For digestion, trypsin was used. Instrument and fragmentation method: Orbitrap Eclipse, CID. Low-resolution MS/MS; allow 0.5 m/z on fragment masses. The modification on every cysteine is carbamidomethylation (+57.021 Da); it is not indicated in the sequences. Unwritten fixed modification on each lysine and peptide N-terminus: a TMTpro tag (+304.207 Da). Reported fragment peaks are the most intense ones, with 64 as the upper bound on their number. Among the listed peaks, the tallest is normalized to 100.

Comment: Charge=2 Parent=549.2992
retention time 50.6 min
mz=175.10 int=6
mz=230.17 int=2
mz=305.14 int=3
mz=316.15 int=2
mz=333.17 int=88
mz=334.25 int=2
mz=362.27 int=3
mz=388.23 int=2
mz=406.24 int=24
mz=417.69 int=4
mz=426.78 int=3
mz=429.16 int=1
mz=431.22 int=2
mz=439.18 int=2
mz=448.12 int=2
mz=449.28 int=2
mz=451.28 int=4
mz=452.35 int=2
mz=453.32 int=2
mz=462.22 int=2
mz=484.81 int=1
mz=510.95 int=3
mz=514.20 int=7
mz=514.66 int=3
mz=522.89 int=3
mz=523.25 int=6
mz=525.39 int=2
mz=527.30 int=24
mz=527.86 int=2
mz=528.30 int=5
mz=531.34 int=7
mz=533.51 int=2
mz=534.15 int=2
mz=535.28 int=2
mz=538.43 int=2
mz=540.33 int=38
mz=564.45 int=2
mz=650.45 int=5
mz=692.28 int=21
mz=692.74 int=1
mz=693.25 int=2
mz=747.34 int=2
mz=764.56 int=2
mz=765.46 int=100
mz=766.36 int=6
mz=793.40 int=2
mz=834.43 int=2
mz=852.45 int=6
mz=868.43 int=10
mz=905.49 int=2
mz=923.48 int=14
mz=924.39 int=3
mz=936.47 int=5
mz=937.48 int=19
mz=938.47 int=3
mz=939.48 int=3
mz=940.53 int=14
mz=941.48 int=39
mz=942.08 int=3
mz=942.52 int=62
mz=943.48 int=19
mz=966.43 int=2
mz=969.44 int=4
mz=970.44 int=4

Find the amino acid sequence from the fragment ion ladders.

For precursor m/z 549.2992 and charge 2+: neutral mass 1096.584 Da.

y series, C-terminal residue first, counted from water plus a proton (19.018):
y1 175.10: +156.08 = R
y3 333.17: +158.07 = possibly A + S, or G + T (order not shown)
y? 692.28: +359.11 = a stretch that the mass alone does not identify
Subtract the last y ion from the whole peptide (MH+): 405.31 = T with the terminal +304.21

The b series goes from the N-terminus, and its starting value is a proton (1.007):
b1 406.24: +405.23 = T with the terminal +304.21
b3 650.45: +244.21 = possibly D + E, or F + P, or L/I + M, or M(+15.99) + P (order not shown)
b4 765.46: +115.01 = D
b5 852.45: +86.99 = S
b6 923.48: +71.03 = A
What remains between the final b ion and the whole peptide (MH+, less water)? 156.10 = R

From these steps alone: T<244.21>DSAR.

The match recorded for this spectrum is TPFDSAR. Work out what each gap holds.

- PF: calculated 244.121, observed 244.21
Peptide mass: 1096.584 Da (calculated).

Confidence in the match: near certain
Ions assigned: 175.10: y(1) | 316.15: y(3)-NH3 | 333.17: y(3) | 406.24: b(1) | 431.22: y(4)-NH3 | 540.33: prec-H2O²⁺ | 650.45: b(3) | 692.28: y(6) | 765.46: b(4) | 766.36: b(4) M+1 | 834.43: b(5)-H2O | 852.45: b(5) | 905.49: b(6)-H2O | 923.48: b(6) | 924.39: b(6) M+1